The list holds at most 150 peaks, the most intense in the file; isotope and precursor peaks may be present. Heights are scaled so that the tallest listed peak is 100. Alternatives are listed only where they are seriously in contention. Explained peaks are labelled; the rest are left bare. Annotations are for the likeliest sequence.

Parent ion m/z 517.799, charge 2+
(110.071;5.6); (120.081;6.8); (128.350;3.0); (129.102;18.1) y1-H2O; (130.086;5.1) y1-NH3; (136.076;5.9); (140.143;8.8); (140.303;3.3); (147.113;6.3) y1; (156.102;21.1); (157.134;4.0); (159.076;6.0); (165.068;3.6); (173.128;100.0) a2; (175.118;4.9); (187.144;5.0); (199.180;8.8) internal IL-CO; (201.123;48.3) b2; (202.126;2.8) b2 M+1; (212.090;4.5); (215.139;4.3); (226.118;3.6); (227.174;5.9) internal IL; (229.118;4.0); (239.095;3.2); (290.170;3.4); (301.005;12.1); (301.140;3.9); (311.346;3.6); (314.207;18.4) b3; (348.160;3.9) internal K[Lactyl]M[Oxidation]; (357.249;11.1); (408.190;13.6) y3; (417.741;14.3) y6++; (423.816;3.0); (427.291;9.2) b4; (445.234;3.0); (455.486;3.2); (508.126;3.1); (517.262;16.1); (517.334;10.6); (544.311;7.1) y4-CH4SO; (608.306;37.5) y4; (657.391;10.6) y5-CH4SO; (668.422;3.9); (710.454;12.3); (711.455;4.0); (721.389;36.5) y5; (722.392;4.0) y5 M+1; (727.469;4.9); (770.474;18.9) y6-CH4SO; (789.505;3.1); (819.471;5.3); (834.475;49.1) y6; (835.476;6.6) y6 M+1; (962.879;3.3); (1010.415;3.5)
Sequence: SILLK[Lactyl]M[Oxidation]NK (90%)
Mods: lactylation on K5 and oxidation on M6
Formula: C45H83N11O14S
Monoisotopic mass: 1033.5842 Da
Explained intensity: 67%
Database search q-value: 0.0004
Observed mass: 1033.583 Da

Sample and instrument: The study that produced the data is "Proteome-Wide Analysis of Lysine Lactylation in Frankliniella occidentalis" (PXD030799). This one is from Frankliniella sp. BIOUG14947-G11. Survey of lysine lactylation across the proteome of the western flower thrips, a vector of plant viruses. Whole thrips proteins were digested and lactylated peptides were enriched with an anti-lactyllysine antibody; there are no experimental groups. Recorded for this sample: material: whole insect; extract: anti-lactyllysine immunoaffinity enrichment. Proteolysis was carried out with trypsin. Fragment spectra were generated by HCD and measured on Q Exactive HF.